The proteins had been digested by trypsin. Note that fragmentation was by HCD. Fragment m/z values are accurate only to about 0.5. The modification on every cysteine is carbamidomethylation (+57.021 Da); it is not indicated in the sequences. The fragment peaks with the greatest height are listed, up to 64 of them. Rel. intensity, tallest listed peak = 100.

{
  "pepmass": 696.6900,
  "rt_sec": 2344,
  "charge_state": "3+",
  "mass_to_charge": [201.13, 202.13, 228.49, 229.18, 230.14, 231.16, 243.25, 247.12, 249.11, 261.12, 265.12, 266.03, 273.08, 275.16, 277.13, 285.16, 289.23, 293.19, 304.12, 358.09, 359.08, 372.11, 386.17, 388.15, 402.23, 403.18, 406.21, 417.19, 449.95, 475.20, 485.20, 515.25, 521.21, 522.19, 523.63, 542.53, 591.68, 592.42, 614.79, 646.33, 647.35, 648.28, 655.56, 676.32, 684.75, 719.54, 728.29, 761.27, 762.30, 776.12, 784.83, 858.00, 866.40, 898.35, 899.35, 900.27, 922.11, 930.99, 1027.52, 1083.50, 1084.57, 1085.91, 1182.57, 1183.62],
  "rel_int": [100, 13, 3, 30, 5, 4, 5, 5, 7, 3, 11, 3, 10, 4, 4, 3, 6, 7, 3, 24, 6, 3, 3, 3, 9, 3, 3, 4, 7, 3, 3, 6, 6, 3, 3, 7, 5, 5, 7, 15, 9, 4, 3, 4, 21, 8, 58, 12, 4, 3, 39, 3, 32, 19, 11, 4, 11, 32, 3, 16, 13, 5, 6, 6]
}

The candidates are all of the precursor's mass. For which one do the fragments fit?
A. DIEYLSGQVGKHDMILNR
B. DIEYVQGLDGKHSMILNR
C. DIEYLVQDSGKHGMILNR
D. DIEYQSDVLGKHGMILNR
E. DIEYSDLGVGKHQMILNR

Best fit: A
b and y ion matches: 21 for A, 11 for B, 14 for C, 12 for D and 12 for E.

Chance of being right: 99%
Ions assigned:
  289.23 y2
  402.23 y3
  515.25 y4
  646.33 y5
  761.27 y6
  898.35 y7
  1083.50 y9
  1182.57 y10
  591.68 y10²⁺
  684.75 y12²⁺
  728.29 y13²⁺
  784.83 y14²⁺
  866.40 y15²⁺
  229.18 b2
  358.09 b3
  521.21 b4
  201.13 a2
  359.08 b3 M+1
  403.18 y3 M+1
  522.19 b4 M+1
  762.30 y6 M+1
  899.35 y7 M+1
  1084.57 y9 M+1